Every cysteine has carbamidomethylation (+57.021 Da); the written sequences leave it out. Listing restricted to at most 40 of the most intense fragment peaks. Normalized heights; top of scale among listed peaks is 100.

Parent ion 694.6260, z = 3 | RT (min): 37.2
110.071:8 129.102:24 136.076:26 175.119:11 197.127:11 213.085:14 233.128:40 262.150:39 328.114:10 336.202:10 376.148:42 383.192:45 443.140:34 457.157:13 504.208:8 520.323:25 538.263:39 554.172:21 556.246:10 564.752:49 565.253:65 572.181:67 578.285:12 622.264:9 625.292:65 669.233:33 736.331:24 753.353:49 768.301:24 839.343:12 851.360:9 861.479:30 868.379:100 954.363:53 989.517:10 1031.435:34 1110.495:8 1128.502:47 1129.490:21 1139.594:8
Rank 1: DPDDEPVADPYDQSFESR (99%)
Error: +3.1 ppm | Intensity explained: 84% | Protein's organism: Homo sapiens | Measured neutral mass: 2080.856 Da | Order taken from the database: D1-P2, F15-E16
Peak identities:
  136.08 imm(Y)
  175.12 y1
  197.13 internal PV
  213.09 b2
  262.15 y2
  328.11 b3
  376.15 internal DPY
  383.19 internal PVAD
  443.14 b4
  457.16 internal PDDE
  504.21 internal PYDQ
  538.26 y4
  554.17 b5-H2O
  556.25 y9-NH3^2+
  564.75 y9^2+
  565.25 y9^2+ isotope
  572.18 b5
  622.26 y10^2+
  625.29 y5
  669.23 b6
  736.33 y6-NH3
  753.35 y6
  768.30 b7
  839.34 b8
  851.36 y7-NH3
  868.38 y7
  954.36 b9
  1031.44 y8
  1110.50 y9-H2O
  1128.50 y9

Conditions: The sample derives from Homo sapiens. Note that fragmentation was by HCD.